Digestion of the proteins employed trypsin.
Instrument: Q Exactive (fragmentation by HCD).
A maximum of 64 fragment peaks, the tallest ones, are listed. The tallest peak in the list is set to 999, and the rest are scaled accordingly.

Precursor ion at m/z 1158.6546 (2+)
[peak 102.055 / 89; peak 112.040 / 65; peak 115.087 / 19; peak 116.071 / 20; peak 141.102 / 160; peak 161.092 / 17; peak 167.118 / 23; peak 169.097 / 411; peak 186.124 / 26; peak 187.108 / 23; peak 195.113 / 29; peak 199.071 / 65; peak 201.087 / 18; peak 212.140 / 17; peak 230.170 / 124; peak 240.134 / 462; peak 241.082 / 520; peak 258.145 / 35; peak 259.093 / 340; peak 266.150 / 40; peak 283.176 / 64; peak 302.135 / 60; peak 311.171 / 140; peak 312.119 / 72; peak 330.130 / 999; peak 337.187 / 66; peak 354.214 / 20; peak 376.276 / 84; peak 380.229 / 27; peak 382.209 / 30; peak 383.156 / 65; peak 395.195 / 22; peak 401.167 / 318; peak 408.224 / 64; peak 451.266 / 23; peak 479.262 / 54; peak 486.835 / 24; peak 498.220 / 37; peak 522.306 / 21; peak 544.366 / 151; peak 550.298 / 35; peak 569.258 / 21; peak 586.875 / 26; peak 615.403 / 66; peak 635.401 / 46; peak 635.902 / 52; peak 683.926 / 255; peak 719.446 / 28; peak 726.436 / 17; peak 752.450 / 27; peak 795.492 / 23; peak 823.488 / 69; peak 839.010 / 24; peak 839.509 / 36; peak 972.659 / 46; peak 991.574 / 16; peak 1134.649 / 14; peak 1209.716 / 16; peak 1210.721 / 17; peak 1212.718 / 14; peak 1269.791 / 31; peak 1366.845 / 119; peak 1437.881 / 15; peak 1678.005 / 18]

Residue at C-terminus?
K, lysine.

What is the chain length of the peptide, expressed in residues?
20 residues in total.

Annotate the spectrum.
376.28: y1+ +K(+229.16)
544.37: y3+ +PA
615.40: y4+ +A
972.66: y5+ +K(+229.16)
1269.79: y8+ +PAE
1366.85: y9+ +P
1437.88: y10+ +A
719.45: y10++
839.01: y13++ +PAA
259.09: b2+ +(+42.01)-SE
330.13: b3+ +A
401.17: b4+ +A
498.22: b5+ +P
569.26: b6+ +A
241.08: b2-H2O+
312.12: b3-H2O+
383.16: b4-H2O+
102.06: a1+
302.14: a3+
141.10: AP-CO internal
167.12: PP-CO internal
169.10: AP internal
195.11: PP internal
201.09: EA internal
240.13: AAP internal
266.15: APP internal
311.17: AAPA internal
337.19: PAAP internal
395.20: PPAE internal
408.22: PAAPA internal
479.26: PAAPAA internal
726.44: PAEK(+229.16)A internal
752.45: PPAEK(+229.16) internal
823.49: PPAEK(+229.16)A internal
230.17: tag ion
839.51: y13++ isotope

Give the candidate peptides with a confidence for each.
(+42.01)-SEAAPAAPAAAPPAEK(+229.16)APAK(+229.16)
Estimated probability: 0.99
Could also be: none

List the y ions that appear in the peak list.
y1, y3, y4, y5, y8, y9, y10 and y13.

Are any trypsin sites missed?
1 missed, following K16.